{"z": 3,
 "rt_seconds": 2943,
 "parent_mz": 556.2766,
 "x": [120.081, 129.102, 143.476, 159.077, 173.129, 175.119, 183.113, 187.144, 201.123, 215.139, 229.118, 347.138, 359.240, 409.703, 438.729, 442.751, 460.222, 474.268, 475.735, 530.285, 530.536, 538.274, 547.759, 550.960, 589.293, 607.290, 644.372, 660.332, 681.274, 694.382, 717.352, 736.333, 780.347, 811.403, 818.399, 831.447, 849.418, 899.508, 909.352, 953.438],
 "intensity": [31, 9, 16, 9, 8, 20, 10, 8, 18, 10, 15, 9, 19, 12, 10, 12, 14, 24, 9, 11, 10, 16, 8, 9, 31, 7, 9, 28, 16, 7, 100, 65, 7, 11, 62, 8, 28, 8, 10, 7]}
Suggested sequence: C[Carbamidomethyl]K[Carboxymethyl]LFEITGADDAIR
Conf.: likely, 75%
Other candidates: none in contention
Peaks accounted for: 717.352 [y7+] | 736.333 [b5+] | 818.399 [y8+] | 120.081 [F immonium] | 589.293 [y5+] | 849.418 [b6+] | 660.332 [y6+] | 474.268 [y4+] | 175.119 [y1+] | 359.240 [y3+] | 460.222 [b3+] | 409.703 [y8++] | 215.139 [internal IT] | 347.138 [b2+] | 475.735 [b7++] | 159.077 [internal TG] | 187.144 [internal IT-CO] | 607.290 [b4+]

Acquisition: Species of origin: Caenorhabditis elegans. Sample conditions: treatment: BS3 cross-linking; dose: 0.5 mM BS3; extract: in-gel trypsin digest of cross-linked bands. Digestion protease: trypsin. The mass spectrometer was Orbitrap Ascend.